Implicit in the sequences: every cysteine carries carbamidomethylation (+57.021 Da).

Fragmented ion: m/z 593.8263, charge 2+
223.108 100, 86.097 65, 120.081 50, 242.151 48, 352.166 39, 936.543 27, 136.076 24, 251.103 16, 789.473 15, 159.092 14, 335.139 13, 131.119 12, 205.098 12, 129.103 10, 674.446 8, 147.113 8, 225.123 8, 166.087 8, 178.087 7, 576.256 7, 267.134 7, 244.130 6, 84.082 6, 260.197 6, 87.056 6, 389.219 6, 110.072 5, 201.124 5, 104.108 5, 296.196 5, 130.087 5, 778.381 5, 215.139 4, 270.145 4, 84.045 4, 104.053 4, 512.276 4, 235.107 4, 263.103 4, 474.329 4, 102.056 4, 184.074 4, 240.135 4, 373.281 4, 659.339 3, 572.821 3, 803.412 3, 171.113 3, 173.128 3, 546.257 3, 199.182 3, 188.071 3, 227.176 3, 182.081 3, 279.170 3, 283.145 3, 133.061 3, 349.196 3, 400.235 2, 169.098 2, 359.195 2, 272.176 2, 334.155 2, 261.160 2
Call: SYFDSLTILK (99%)
Calculated monoisotopic mass: 1185.6281 Da | Matched intensity: 57% | Measured neutral mass: 1185.638 Da
Fragment annotation:
223.108: a2
86.097: immonium L/I
120.081: immonium F
936.543: y8
136.076: immonium Y
251.103: b2
789.473: y7
129.103: y1-H2O
674.446: y6
147.113: y1
84.082: immonium K-NH3
260.197: y2
201.124: int. SL
130.087: y1-NH3
215.139: int. LT
235.107: int. FD-CO
263.103: int. FD
474.329: y4
373.281: y3
173.128: int. SL-CO
199.182: int. IL-CO
227.176: int. IL

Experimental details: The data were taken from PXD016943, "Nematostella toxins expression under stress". Taxon: Nematostella vectensis. Experimental condition: material: whole polyps (3 females pooled); strain: North Carolina population; treatment: control (20 °C, normal conditions). Digest: trypsin. MS/MS on Q Exactive, fragmentation by HCD.